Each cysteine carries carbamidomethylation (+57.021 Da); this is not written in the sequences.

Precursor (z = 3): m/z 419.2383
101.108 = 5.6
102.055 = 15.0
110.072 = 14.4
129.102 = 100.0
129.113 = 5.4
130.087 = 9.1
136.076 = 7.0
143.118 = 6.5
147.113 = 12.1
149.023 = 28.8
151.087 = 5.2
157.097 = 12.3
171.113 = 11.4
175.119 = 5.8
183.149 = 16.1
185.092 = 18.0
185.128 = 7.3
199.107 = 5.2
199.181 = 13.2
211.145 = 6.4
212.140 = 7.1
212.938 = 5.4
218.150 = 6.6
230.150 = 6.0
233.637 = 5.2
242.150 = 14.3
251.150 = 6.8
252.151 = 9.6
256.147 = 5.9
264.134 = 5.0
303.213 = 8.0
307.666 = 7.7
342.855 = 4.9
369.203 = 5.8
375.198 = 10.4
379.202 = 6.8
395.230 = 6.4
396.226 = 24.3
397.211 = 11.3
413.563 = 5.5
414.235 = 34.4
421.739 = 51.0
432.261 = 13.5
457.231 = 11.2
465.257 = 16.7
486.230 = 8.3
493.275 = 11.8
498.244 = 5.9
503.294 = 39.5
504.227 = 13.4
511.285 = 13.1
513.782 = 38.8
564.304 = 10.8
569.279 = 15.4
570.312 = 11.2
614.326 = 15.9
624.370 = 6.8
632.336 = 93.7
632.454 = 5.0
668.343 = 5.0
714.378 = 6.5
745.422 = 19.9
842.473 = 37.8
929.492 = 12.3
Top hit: KTPSPIEAERK (0.99)
Formula: C54H94N16O18; Monoisotopic mass: 1254.6932 Da; Error: -0.1 ppm; Bonds covered: 10 of 10; Taxon: Mus musculus; Observed mass: 1254.693 Da; Residues the ladder does not order: none
Peaks accounted for: [(101.11, "a1"), (102.06, "imm E"), (129.10, "y1-18"), (129.11, "imm R"), (130.09, "y1-17"), (147.11, "y1"), (157.10, "PS-28 internal"), (183.15, "PI-28 internal"), (185.09, "PS internal"), (199.11, "b4-17^2"), (211.15, "PI internal"), (212.14, "b2-18"), (230.15, "b2"), (252.15, "y4^2"), (256.15, "b5^2"), (303.21, "y2"), (307.67, "y5-18^2"), (342.86, "y9^3"), (395.23, "PSPI internal"), (396.23, "b4-18"), (397.21, "b4-17"), (413.56, "precursor-17^3"), (414.24, "b4"), (421.74, "y7^2"), (432.26, "y3"), (465.26, "y8^2"), (486.23, "EAER internal"), (493.28, "b5-18"), (503.29, "y4"), (511.29, "b5"), (513.78, "y9^2"), (564.30, "y10^2"), (614.33, "y5-18"), (624.37, "b6"), (632.34, "y5"), (745.42, "y6"), (842.47, "y7")]

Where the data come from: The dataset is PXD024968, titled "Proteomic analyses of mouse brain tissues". Sample species: Mus musculus. For digestion, trypsin was used. Fragmentation was carried out by HCD, with Q Exactive HF as the instrument.